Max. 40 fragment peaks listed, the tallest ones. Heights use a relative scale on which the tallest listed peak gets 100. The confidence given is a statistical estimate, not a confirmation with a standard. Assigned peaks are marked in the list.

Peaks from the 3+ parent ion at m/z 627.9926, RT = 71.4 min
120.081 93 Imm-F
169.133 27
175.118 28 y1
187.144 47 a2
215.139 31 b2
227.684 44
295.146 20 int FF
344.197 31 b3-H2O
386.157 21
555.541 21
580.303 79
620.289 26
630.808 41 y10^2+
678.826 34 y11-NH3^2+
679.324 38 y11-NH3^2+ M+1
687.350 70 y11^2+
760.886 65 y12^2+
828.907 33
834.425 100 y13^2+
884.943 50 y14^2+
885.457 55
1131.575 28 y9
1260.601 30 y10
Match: LTFFLEDDDKLEQIR
Est. probability: 99%
Matched intensity: 70%
Bond coverage: 7 of 14
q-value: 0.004
From protein: Tryptophan--tRNA ligase, cytoplasmic (WARS1, P23381)
Residues: 403-417
Protein's organism: Homo sapiens
Neutral mass: 1880.956 Da
Termini: one end was not made by the enzyme
Order taken from the database: D7-I14

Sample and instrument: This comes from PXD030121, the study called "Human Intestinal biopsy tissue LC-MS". Biological source: Homo sapiens. Sample conditions: material: colon biopsy tissue; clinical group: severe ulcerative colitis; treatment: none (no infliximab history). Proteolysis was carried out with trypsin. MS2 spectra: HCD, acquired on Orbitrap Exploris 480.